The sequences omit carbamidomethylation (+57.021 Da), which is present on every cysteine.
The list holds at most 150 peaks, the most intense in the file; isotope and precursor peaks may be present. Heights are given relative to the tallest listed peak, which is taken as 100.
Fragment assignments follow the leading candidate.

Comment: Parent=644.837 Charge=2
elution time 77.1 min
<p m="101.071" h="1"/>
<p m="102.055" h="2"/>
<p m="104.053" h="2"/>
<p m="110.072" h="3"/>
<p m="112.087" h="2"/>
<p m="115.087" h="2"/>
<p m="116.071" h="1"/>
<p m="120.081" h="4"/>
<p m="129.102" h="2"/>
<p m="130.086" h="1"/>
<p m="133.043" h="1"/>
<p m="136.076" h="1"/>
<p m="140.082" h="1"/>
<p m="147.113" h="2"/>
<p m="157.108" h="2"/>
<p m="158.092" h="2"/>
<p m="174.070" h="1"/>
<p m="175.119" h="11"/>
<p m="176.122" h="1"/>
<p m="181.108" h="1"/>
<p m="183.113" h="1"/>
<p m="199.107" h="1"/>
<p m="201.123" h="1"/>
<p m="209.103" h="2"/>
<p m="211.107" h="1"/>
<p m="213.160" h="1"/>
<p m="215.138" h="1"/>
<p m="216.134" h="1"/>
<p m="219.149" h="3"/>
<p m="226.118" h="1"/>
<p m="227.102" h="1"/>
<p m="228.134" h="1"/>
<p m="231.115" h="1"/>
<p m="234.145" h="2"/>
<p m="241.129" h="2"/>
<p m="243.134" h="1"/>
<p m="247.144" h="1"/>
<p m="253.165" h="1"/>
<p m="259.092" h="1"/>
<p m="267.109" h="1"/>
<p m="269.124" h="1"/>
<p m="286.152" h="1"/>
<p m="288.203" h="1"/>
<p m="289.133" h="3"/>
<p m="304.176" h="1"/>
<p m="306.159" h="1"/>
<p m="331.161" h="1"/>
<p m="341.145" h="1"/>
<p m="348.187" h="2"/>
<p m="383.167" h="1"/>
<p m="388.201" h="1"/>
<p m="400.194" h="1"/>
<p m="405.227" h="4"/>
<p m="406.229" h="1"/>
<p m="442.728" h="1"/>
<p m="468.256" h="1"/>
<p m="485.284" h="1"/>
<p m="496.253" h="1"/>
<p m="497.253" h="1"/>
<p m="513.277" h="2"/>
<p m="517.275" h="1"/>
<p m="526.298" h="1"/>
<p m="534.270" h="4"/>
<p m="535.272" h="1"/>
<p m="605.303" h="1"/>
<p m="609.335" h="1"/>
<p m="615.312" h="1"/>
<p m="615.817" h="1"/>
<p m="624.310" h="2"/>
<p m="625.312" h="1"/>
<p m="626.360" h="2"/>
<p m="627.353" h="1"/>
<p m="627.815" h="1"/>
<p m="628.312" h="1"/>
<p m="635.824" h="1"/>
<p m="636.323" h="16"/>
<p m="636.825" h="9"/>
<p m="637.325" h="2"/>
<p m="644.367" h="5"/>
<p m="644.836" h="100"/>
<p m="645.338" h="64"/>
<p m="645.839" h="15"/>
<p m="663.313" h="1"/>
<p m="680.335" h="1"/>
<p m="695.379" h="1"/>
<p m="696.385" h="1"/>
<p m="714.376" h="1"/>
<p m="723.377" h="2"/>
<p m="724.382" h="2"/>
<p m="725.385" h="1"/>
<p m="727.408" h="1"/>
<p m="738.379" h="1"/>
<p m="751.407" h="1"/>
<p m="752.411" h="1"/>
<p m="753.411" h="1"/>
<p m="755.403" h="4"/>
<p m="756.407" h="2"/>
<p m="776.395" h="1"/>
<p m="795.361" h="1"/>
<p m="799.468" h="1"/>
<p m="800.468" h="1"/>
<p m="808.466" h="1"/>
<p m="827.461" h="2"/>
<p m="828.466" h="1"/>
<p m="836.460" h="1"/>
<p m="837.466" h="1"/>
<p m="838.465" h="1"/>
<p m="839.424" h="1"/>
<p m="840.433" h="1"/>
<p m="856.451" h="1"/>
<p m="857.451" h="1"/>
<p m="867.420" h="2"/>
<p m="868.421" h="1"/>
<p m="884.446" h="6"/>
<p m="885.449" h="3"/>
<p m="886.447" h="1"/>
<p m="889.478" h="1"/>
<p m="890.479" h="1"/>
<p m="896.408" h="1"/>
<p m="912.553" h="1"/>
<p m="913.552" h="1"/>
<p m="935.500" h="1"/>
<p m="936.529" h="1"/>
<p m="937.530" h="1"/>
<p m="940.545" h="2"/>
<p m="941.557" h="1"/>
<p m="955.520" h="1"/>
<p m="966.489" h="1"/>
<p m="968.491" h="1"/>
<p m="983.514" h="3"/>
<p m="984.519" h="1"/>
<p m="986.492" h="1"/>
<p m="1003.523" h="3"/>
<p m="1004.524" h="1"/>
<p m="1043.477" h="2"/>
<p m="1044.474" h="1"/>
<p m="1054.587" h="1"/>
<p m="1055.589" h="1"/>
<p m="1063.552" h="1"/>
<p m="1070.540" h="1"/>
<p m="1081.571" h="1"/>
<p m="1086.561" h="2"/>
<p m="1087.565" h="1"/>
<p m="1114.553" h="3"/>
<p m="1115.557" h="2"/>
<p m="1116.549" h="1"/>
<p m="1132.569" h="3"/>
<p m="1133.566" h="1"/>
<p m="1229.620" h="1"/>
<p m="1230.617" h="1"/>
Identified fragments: 175.119 [y1 +R], 306.159 [y2 +M], 405.227 [y3 +V], 534.270 [y4 +E], 663.313 [y5 +E], 776.395 [y6 +L], 889.478 [y7 +L], 1003.523 [y8 +N], 1132.569 [y9 +E], 286.152 [b2 +RE], 400.194 [b3 +N], 513.277 [b4 +L], 626.360 [b5 +L], 755.403 [b6 +E], 884.446 [b7 +E], 442.728 [b7²⁺], 983.514 [b8 +V], 1114.553 [b9 +M], 157.108 [y1-H2O], 158.092 [y1-NH3], 289.133 [y2-NH3], 388.201 [y3-NH3], 986.492 [y8-NH3], 269.124 [b2-NH3], 383.167 [b3-NH3], 496.253 [b4-NH3], 609.335 [b5-NH3], 738.379 [b6-NH3], 867.420 [b7-NH3], 966.489 [b8-NH3], 485.284 [a4], 727.408 [a6], 856.451 [a7], 955.520 [a8], 1086.561 [a9], 636.323 [precursor-NH3²⁺], 644.836 [precursor²⁺], 215.138 [internal-LE-CO], 228.134 [internal-NL], 231.115 [internal-VM], 243.134 [internal-LE], 259.092 [internal-EE], 102.055 [immonium E], 104.053 [immonium M], 112.087 [immonium R-NH3], 176.122 [y1 iso1], 406.229 [y3 iso1], 497.253 [b4-NH3 iso1], 535.272 [y4 iso1], 636.825 [precursor-NH3²⁺ iso1], 637.325 [precursor-NH3²⁺ iso2], 645.338 [precursor²⁺ iso1], 645.839 [precursor²⁺ iso2], 756.407 [b6 iso1], 857.451 [a7 iso1], 868.421 [b7-NH3 iso1], 885.449 [b7 iso1], 886.447 [b7 iso2], 890.479 [y7 iso1], 984.519 [b8 iso1], 1004.524 [y8 iso1], 1087.565 [a9 iso1], 1115.557 [b9 iso1], 1133.566 [y9 iso1]
Ranked matches:
* RENLLEEVMR, 99%
Mods: none; Theoretical neutral mass: 1287.6605 Da; Share of listed intensity explained: 77%; Bond coverage: 9 of 9; From protein: 4-aminobutyrate aminotransferase, mitochondrial (abat, A0A8C4DWV3); Position in protein: 408-417; Species: Dicentrarchus labrax; Measured neutral mass: 1287.659 Da

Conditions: Sampled organism(s): Dicentrarchus labrax. The sample: material: liver; time: 85 days of feeding. The peptides come from proteins digested with trypsin. Analysis was carried out on Q Exactive.